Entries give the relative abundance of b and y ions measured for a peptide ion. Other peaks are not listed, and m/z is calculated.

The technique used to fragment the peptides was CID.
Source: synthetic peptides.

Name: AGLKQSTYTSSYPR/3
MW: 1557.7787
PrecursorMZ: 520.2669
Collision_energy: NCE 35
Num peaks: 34
175.119 61 y1
218.121 8 y3++
242.150 29 b3
249.655 12 b5++
261.637 21 y4++
272.172 248 y2
293.171 17 b6++
305.153 114 y5++
343.695 64 b7++
355.677 397 y6++
370.245 32 b4
425.227 330 b8++
435.235 616 y3
437.209 286 y7++
475.751 995 b9++
498.303 109 b5
519.267 2 b10++
522.267 75 y4
531.249 31 y9++
562.783 276 b11++
585.336 106 b6
595.278 31 y10++
609.299 999 y5
644.314 143 b12++
659.325 50 y11++
686.383 310 b7
710.347 559 y6
715.867 124 y12++
744.378 45 y13++
849.446 333 b8
873.410 94 y7
950.494 77 b9
1037.526 1 b10
1124.558 3 b11

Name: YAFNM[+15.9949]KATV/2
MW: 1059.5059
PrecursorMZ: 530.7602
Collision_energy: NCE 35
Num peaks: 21
219.134 253 y2
235.108 344 b2
283.154 7 y5++
290.171 12 y3
340.176 8 y6++
382.176 150 b3
386.178 11 b6++
413.710 726 y7++
418.266 75 y4
421.697 66 b7++
449.229 162 y8++
472.221 999 b8++
496.219 78 b4
565.301 101 y5
643.254 167 b5
679.344 337 y6
771.349 69 b6
826.413 575 y7
842.387 453 b7
897.450 52 y8
943.434 186 b8

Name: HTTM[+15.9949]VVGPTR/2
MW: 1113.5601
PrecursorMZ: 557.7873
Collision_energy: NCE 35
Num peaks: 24
175.119 126 y1
239.114 375 b2
265.158 35 y5++
276.167 23 y2
293.636 18 b5++
340.162 35 b3
343.171 28 b6++
371.681 64 b7++
373.219 150 y3
388.210 42 y7++
420.208 76 b8++
430.241 435 y4
487.197 97 b4
489.258 74 y9++
529.309 339 y5
586.265 123 b5
628.378 124 y6
685.334 292 b6
742.355 87 b7
775.413 230 y7
839.408 75 b8
876.461 999 y8
940.456 199 b9
977.508 416 y9

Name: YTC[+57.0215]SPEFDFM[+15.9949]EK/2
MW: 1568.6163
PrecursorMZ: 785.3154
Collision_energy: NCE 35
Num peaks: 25
265.118 61 b2
276.155 11 y2
423.191 33 y3
425.149 56 b3
481.202 1 y7++
512.181 120 b4
529.729 124 y8++
570.259 119 y4
573.245 14 y9++
609.234 9 b5
653.260 513 y10++
685.286 151 y5
703.784 112 y11++
738.276 49 b6
832.355 117 y6
885.345 38 b7
961.397 41 y7
1000.372 58 b8
1058.450 999 y8
1145.482 349 y9
1147.440 39 b9
1294.475 16 b10
1305.513 145 y10
1406.560 8 y11
1423.518 16 b11

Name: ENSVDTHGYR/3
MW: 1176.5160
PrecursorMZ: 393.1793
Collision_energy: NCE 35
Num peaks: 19
169.595 2 y2++
175.119 10 y1
198.106 15 y3++
244.093 38 b2
266.635 1 y4++
331.125 20 b3
338.182 5 y2
395.204 82 y3
420.678 2 b8++
424.206 546 y7++
430.193 5 b4
467.723 999 y8++
502.209 3 b9++
532.263 14 y4
545.220 91 b5
633.310 5 y5
646.268 1 b6
748.337 6 y6
847.406 1 y7

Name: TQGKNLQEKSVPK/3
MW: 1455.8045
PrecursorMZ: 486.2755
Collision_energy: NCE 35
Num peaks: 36
147.113 9 y1
208.119 1 b4++
215.637 1 y4++
230.114 101 b2
244.166 89 y2
279.684 8 y5++
287.135 9 b3
321.682 5 b6++
343.234 9 y3
344.205 10 y6++
385.711 15 b7++
408.235 19 y7++
415.230 19 b4
430.266 32 y4
450.233 21 b8++
464.777 72 y8++
514.280 23 b9++
521.798 29 y9++
529.273 13 b5
557.796 18 b10++
558.361 36 y5
585.846 48 y10++
607.330 122 b11++
614.356 999 y11++
642.357 20 b6
655.857 51 b12++
678.386 46 y12++
687.404 47 y6
770.416 14 b7
815.462 11 y7
899.458 10 b8
928.546 5 y8
1027.553 3 b9
1042.589 5 y9
1114.585 1 b10
1213.654 1 b11